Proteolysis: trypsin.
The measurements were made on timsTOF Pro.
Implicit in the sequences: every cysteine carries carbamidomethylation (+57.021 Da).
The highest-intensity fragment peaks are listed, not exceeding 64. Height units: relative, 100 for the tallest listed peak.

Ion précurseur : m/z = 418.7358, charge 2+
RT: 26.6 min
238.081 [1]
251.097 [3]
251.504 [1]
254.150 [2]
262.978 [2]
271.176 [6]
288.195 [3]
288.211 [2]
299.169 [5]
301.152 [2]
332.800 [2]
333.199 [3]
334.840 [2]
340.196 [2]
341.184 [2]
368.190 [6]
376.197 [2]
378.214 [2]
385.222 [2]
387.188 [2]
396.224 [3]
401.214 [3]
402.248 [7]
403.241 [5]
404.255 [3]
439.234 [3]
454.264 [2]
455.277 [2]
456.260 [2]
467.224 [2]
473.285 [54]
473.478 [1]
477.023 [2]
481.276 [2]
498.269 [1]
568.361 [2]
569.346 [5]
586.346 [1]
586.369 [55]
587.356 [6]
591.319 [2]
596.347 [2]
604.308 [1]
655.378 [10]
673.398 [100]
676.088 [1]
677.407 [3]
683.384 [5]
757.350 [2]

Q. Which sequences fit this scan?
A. YSLANLR
Conf.: very strong, 99%

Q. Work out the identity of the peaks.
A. 673.398 -> y6, 586.369 -> y5, 473.285 -> y4, 655.378 -> y6-18, 402.248 -> y3, 271.176 -> y2-17, 299.169 -> int(LAN), 569.346 -> y5-17, 385.222 -> y3-17, 456.260 -> y4-17

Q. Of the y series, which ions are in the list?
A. y3, y4, y5 and y6.

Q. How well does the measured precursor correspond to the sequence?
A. The theoretical value, m/z 418.7349, yields a relative error of +2.2 ppm.